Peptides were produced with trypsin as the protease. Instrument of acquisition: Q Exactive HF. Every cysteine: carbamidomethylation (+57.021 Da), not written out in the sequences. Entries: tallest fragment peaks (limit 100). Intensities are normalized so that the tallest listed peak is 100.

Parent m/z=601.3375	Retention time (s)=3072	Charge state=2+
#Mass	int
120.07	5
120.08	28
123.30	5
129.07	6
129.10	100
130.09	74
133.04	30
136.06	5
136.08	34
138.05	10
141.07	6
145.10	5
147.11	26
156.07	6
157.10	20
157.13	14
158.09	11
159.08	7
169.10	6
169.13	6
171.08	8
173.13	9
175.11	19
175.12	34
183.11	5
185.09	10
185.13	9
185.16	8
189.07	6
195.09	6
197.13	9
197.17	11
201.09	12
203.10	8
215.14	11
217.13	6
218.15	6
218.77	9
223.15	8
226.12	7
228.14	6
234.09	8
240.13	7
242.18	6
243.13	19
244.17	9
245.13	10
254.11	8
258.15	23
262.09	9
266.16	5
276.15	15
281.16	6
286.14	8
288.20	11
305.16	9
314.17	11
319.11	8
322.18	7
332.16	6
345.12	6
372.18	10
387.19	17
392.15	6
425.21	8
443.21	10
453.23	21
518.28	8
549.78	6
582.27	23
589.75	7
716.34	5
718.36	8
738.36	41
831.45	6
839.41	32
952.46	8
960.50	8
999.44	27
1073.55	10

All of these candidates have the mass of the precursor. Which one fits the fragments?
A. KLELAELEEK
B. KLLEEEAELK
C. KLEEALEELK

Selected: A, KLELAELEEK. Matched b and y ions stand at 8 for A, 5 for B and 6 for C.

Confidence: 99%
Peak annotations: 129.10 = y1-H2O; 130.09 = y1-NH3; 147.11 = y1; 242.18 = b2; 258.15 = y2-H2O; 276.15 = y2; 387.19 = y3-H2O; 518.28 = y4; 718.36 = y6; 831.45 = y7; 960.50 = y8; 1073.55 = y9
Looks chimeric with: TTCTGVEMFR, charge 2, m/z 601.27; its peaks: 175.12 = y1; 203.10 = b2; 322.18 = y2; 453.23 = y3; 582.27 = y4; 738.36 = y6; 839.41 = y7; 999.44 = y8